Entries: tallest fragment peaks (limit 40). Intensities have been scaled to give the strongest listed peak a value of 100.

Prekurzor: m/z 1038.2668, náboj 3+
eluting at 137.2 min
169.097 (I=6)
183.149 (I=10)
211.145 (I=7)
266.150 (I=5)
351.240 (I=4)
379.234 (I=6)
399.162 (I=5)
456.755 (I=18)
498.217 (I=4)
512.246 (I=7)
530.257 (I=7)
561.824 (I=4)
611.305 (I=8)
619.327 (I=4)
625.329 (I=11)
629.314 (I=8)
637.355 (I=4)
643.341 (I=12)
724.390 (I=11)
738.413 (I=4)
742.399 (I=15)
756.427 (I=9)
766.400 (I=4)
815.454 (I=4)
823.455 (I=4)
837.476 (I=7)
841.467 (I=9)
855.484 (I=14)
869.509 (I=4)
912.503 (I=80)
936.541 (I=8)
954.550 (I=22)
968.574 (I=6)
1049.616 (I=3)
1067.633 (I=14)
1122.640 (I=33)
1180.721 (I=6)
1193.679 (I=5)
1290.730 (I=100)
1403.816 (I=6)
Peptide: LTADDLLLVLISGGGSALLPAPIPPVTLEEK
Probability: 90%
Calculated mass: 3111.7683 Da | Explained intensity: 83% | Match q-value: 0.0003 | From protein: Glycerate kinase (Glyctk, Q0VGK3) | Location: 165-195 | Organism: Rattus norvegicus | Measured neutral mass: 3111.779 Da
Interpreted peaks: 619.33 (y5), 815.45 (y7 +PV), 912.50 (y8 +P), 456.76 (y8^2+), 1122.64 (y10 +PI), 561.82 (y10^2+), 1193.68 (y11 +A), 1290.73 (y12 +P), 1403.82 (y13 +L), 629.31 (b6), 742.40 (b7 +L), 855.48 (b8 +L), 954.55 (b9 +V), 1067.63 (b10 +L), 1180.72 (b11 +I), 637.36 (y12-17^2+), 498.22 (b5-18), 611.31 (b6-18), 724.39 (b7-18), 837.48 (b8-18), 936.54 (b9-18), 1049.62 (b10-18), 169.10 (internal PA), 183.15 (internal LP-28), 211.15 (internal LP), 266.15 (internal PAP), 379.23 (internal LPAP)

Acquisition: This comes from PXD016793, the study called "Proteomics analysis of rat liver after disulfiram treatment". The sample material stems from Rattus norvegicus. The peptides come from proteins digested with trypsin. These are HCD spectra acquired on Q Exactive.